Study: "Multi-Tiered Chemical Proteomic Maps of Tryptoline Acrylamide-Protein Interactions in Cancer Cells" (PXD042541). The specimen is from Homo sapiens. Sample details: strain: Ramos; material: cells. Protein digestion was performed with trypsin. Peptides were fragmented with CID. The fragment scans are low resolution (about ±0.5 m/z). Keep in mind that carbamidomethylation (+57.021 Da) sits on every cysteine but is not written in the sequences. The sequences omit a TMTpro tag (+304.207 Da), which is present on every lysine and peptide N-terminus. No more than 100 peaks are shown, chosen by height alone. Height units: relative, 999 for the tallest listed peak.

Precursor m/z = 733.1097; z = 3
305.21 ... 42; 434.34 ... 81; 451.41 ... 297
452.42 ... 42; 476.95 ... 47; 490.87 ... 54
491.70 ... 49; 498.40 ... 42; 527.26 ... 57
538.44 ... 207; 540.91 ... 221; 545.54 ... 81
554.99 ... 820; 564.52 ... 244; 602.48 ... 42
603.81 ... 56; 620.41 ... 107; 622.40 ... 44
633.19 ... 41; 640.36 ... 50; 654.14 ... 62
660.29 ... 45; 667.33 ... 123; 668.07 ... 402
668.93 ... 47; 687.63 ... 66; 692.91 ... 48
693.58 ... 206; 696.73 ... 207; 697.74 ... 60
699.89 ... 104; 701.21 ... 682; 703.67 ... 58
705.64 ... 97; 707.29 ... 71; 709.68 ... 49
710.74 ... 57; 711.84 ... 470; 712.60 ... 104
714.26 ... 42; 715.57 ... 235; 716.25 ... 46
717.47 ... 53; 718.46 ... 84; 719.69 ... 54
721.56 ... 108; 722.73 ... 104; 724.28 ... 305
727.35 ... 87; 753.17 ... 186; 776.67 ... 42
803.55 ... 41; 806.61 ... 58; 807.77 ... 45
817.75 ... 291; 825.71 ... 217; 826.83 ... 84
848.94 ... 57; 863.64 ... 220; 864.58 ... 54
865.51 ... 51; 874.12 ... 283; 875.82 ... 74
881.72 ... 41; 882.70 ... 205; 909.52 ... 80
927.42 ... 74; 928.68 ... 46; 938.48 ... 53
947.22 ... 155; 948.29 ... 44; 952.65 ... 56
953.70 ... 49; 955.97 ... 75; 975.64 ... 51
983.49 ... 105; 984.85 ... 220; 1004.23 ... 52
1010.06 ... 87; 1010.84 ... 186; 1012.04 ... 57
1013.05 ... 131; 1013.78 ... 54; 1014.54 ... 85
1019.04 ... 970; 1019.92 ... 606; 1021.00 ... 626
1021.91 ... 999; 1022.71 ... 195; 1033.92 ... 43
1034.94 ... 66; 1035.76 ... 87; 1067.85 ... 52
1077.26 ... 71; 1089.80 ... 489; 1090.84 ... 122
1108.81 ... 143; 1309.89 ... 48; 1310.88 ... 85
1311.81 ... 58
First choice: ENKQPEGLELK [99%]
Molecular formula: C79[13C]21H168N18[15N]6O29
Calculated monoisotopic mass: 2196.2936 Da
Cleavages seen: 9 of 10
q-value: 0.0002
Protein: Caspase activity and apoptosis inhibitor 1 (CAAP1, Q9H8G2)
Position in protein: 235-245
Measured neutral mass: 2196.307 Da
Order not fixed by the main ion series: P5-E6
Annotation:
434.34  b1+
451.41  y1+
452.42  y1+ isotope
490.87  b3++
545.54  y7++
554.99  b4++
564.52  y2+
668.07  b6++
693.58  y3+
696.73  b7++
727.35  parent-H2O+++
753.17  b8++
806.61  y4+
817.75  b9++
825.71  y9++
863.64  y5+
864.58  y5+ isotope
882.70  y10++
952.65  a3+
1089.80  y7+
1090.84  y7+ isotope
1108.81  b4+